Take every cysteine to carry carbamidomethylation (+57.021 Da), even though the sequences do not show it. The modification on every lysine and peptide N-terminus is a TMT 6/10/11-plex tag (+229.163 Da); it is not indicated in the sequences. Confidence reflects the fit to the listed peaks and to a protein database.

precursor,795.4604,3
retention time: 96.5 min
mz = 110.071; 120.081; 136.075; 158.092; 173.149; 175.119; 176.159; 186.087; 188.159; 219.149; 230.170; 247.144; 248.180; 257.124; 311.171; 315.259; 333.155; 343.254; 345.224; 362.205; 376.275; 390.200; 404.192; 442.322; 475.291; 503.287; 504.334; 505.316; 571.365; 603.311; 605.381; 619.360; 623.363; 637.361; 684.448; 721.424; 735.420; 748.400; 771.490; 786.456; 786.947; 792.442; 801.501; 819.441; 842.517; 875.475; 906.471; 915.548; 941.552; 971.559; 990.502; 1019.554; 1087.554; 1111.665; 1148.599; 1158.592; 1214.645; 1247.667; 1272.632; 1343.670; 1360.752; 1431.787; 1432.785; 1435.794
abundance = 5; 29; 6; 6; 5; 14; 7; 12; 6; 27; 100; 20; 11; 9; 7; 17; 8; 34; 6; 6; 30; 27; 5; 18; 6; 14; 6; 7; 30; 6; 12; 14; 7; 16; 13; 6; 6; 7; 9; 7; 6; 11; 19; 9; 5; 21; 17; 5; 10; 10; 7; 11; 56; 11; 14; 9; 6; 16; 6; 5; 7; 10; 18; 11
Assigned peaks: 376.28 is y1 +K; 504.33 is y2 +Q; 605.38 is y3 +T; 801.50 is y5 +PV; 915.55 is y6 +N; 1111.67 is y8 +PV; 941.55 is y13^2; 390.20 is b1 +C; 503.29 is b2 +L; 637.36 is b7^2; 735.42 is b9^2 +PV; 792.44 is b10^2 +N; 362.21 is a1; 475.29 is a2; 311.17 is internal PVN; 230.17 is whole tag
Top hit: CLPVCGKPVNPVTQK
ID confidence: near certain, 99%
Not ruled out: none
PTMs: only the fixed ones
Precursor mass error: -4.0 ppm
Explained intensity: 33%
Bond coverage: 8 of 14
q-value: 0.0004

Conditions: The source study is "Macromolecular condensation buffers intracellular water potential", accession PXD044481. Taxon: Mus musculus. Conditions of this sample: material: primary lung fibroblasts; tmt channels: control, hypoosmotic, hyperosmotic, low temperature, high temperature (duplicates) mixed in one run. Proteins were subjected to digestion with trypsin. The spectra come from Q Exactive, and fragmentation was by HCD.